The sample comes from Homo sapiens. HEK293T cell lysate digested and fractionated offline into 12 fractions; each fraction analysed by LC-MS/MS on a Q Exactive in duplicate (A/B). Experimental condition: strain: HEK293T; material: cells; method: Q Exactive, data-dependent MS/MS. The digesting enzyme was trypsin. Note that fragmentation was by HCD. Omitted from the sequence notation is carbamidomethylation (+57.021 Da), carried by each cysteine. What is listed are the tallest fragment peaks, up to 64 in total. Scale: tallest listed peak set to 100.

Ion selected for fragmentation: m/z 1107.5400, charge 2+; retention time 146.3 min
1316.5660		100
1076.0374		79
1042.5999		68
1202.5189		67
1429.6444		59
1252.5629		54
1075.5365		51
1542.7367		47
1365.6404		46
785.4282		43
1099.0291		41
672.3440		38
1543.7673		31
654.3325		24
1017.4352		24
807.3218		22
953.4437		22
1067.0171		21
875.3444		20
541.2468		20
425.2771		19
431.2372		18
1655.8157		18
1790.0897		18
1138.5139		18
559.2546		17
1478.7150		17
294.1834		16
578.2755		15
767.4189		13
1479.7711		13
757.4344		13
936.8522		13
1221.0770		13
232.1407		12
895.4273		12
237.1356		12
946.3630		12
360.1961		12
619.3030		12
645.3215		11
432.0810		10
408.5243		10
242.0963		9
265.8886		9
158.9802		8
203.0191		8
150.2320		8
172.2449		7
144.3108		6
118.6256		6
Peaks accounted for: {"1316.5660": "y12", "1076.0374": "p-CH4SO^2 isotope", "1202.5189": "y11", "1429.6444": "y13", "1252.5629": "y12-CH4SO", "1075.5365": "p-CH4SO^2", "1542.7367": "y14", "1365.6404": "y13-CH4SO", "785.4282": "b7", "1099.0291": "p-NH3^2", "672.3440": "b6", "654.3325": "b6-H2O", "1017.4352": "y9", "953.4437": "y9-CH4SO", "541.2468": "b5-H2O", "425.2771": "int. PTLL", "431.2372": "y4", "1655.8157": "y15", "1138.5139": "y11-CH4SO", "559.2546": "b5", "578.2755": "y5", "767.4189": "b7-H2O", "757.4344": "a7", "232.1407": "y2", "360.1961": "y3"}
Peptide candidates:
#1 CSPTLLLLNGQAACHM(+15.99)AQGR (confident)
Modified residues: oxidation on M16; Elemental formula: C90H152N30O29S3; Monoisotopic mass: 2213.0504 Da; Precursor error: +6.8 ppm; Explained intensity: 69%; Bond coverage: 10 of 19; Protein: Coatomer subunit epsilon (COPE, O14579); Organism: Homo sapiens; Observed mass: 2213.065 Da; Stretches of unproven order: C1-L5, G10-Q11, A12-H15, G19-R20